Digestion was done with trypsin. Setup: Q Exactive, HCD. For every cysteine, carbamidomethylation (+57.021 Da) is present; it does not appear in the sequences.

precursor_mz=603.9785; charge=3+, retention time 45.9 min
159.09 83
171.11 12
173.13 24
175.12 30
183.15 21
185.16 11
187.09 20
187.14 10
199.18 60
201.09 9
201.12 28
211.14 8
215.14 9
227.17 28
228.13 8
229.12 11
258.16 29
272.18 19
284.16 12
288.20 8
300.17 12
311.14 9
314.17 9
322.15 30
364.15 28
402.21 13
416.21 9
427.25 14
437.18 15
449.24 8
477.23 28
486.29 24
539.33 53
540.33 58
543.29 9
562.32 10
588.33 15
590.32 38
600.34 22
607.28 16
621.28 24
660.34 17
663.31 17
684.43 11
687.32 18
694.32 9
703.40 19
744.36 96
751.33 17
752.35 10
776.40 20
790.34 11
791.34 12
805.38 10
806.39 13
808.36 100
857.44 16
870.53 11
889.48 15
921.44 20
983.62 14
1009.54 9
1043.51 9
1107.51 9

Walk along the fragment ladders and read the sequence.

Converting the precursor at m/z 603.9785 (3+) to neutral mass gives 1808.914 Da.

Take water plus a proton (19.018) as the start and read the y series from the C-terminus:
y1 175.12: +156.10 = R
y2 322.15: +147.03 = M(+15.99)
y3 437.18: +115.03 = D
y5 607.28: +170.10 = possibly A + V, or G + L/I
y6 694.32: +87.04 = S
y7 751.33: +57.01 = G
y8 808.36: +57.03 = G
y9 921.44: +113.08 = L/I
y10 1107.51: +186.07 = W
MH+ exceeds the last y ion by 702.41, corresponding to a stretch that the mass alone does not identify

b ions, from the N-terminus, starting at a proton (1.007):
b2 227.17: +226.16 = a gap consistent with L/I + L/I
b4 427.25: +200.08 = possibly A + E
b5 590.32: +163.07 = Y
b6 703.40: +113.08 = L/I
b7 889.48: +186.08 = W

Putting the steps together: {226.16}{200.08}YLWLGGS{170.10}DM(ox)R. This is not a full sequence. Each L may be isoleucine.

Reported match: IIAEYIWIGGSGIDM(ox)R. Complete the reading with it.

II weighs 226.168, for the gap of 226.16.
AE weighs 200.080, for the gap of 200.08.
GI weighs 170.106, for the gap of 170.10.
The peptide's calculated mass is 1808.913 Da.

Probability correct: 98%
Marked peaks: 808.36 y8; 744.36 y8-CH4SO; 159.09 Imm-W; 199.18 a2; 590.32 b5; 322.15 y2; 175.12 y1; 258.16 y2-CH4SO; 477.23 IAEY internal; 227.17 b2; 364.15 AEY internal; 921.44 y9; 703.40 b6; 751.33 y7; 857.44 y9-CH4SO; 607.28 y5; 889.48 b7; 437.18 y3; 427.25 b4; 791.34 y8-NH3; 790.34 y8-H2O; 562.32 a5; 543.29 y5-CH4SO; 1043.51 y10-CH4SO; 1107.51 y10; 314.17 IAE internal; 694.32 y6; 228.13 IGG internal